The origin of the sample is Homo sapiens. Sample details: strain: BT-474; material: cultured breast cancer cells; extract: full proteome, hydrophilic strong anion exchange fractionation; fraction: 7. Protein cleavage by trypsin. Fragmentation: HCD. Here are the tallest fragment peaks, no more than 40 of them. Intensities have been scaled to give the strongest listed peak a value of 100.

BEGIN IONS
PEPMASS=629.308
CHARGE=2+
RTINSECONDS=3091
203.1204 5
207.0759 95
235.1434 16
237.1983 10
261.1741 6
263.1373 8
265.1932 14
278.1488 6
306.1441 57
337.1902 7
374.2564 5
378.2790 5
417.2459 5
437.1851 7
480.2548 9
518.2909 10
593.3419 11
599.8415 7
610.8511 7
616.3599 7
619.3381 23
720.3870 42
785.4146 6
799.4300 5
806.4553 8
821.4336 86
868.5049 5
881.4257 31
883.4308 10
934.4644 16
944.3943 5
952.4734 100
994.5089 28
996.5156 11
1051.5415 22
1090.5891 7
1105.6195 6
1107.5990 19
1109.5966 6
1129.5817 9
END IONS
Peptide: [Carbamyl]-YVMTTTTLER
Assignment confidence: 0.99
Modifications: carbamylation on the N-terminus
Theoretical neutral mass: 1256.6071 Da
Intensity explained: 63%
Taxon: Homo sapiens
Stretches of unproven order: L8-R10
Assignments: 207.0759 b1, 278.1488 a2, 306.1441 b2, 417.2459 y3, 437.1851 b3, 518.2909 y4, 619.3381 y5, 720.3870 y6, 821.4336 y7, 934.4644 y8-H2O, 952.4734 y8, 1051.5415 y9